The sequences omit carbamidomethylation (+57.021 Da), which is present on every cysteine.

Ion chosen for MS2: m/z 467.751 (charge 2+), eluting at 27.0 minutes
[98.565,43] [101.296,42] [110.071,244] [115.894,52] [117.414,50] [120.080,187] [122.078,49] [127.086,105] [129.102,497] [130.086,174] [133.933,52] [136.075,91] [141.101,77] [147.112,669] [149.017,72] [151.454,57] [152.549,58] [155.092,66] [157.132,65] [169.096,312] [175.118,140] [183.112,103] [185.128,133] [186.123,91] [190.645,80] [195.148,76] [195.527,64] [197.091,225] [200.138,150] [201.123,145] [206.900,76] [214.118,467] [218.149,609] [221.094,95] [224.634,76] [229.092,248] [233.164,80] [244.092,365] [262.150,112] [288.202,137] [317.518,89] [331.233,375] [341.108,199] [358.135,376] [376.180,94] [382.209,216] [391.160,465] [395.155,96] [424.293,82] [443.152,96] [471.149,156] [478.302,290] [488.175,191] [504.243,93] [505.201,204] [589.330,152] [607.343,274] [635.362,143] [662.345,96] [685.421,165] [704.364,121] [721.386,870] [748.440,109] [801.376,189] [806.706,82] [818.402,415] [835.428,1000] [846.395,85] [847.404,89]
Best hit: VNNEFLAK
Conf.: 0.99
Mods: none
Molecular formula: C42H67N11O13
Backbone bonds with an ion: 7 of 7
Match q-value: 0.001
Protein: Transporter, hydrophobe/amphiphile efflux-1 (HAE1) family (Fjoh_4131, A5FCD3)
Organism: Flavobacterium johnsoniae
Annotated peaks: imm(F) at 120.080 | y1-H2O at 129.102 | y1-NH3 at 130.086 | y1 at 147.112 | int(LA-CO) at 157.132 | int(LA) at 185.128 | a2 at 186.123 | b2-NH3 at 197.091 | y2-H2O at 200.138 | y2-NH3 at 201.123 | b2 at 214.118 | y2 at 218.149 | int(NN) at 229.092 | int(NE) at 244.092 | y3 at 331.233 | int(NNE) at 358.135 | int(NEF) at 391.160 | y4 at 478.302 | int(NEFL) at 504.243 | int(NNEF) at 505.201 | y5-H2O at 589.330 | y5 at 607.343 | y6-NH3 at 704.364 | y6 at 721.386 | y7-NH3 at 818.402 | y7 at 835.428

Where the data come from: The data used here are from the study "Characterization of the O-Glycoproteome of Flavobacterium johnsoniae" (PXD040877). Sample species: Flavobacterium johnsoniae UW101. Experimental condition: strain: UW101; extract: SDS-PAGE gel bands, trypsin digest. The enzyme used for digestion was trypsin. What were the spectra measured on? Orbitrap Fusion Lumos.